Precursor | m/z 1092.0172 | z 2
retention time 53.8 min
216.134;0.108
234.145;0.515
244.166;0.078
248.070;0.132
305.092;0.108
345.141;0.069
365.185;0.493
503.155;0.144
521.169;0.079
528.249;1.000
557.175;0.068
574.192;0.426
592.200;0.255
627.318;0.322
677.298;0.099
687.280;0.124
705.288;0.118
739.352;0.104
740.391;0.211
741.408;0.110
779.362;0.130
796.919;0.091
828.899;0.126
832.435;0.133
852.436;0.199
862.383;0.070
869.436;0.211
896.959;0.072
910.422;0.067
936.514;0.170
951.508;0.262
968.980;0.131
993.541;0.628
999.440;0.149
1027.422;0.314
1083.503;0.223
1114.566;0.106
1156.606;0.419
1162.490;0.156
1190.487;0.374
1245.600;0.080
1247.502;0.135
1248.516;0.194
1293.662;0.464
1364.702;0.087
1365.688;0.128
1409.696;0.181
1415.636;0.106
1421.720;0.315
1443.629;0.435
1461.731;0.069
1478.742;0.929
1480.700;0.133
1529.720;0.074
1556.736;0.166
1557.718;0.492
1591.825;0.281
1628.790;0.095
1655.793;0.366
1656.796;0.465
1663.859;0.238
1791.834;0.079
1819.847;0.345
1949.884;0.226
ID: SC[+57.0215]GSEAIGGAHYGPVLVYMSK
Certainty: high, 99%
Monoisotopic mass: 2182.0187 Da; Matched intensity: 71%; Observed mass: 2182.020 Da; Residues whose order the peaks leave open: S1-C2, S4-E5, P14-V15, S20-K21
Annotation: {"216.13": "y2-H2O", "234.15": "y2", "248.07": "b2", "305.09": "b3", "345.14": "internal GSEA", "365.19": "y3", "503.16": "b5-H2O", "521.17": "b5", "528.25": "y4", "574.19": "b6-H2O", "592.20": "b6", "627.32": "y5", "687.28": "b7-H2O", "705.29": "b7", "740.39": "y6", "936.51": "y8", "993.54": "y9", "1027.42": "b11", "1083.50": "precursor-NH3++", "1156.61": "y10", "1162.49": "a12", "1190.49": "b12", "1247.50": "b13", "1248.52": "b13 isotope", "1293.66": "y11", "1364.70": "y12", "1415.64": "a15", "1421.72": "y13", "1443.63": "b15", "1461.73": "y14-NH3", "1478.74": "y14", "1591.83": "y15", "1655.79": "b17", "1656.80": "b17 isotope", "1949.88": "b19"}

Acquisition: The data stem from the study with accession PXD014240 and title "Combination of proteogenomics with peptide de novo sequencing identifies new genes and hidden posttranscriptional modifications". The sample comes from Sordaria macrospora. Sample conditions: strain: R19027 (wild type); genotype: wild type; genome: PRJNA391581; material: mycelium; time: 7 days; medium: BMM liquid medium; method: trypsin digestion, pH 8. Proteins were digested with trypsin.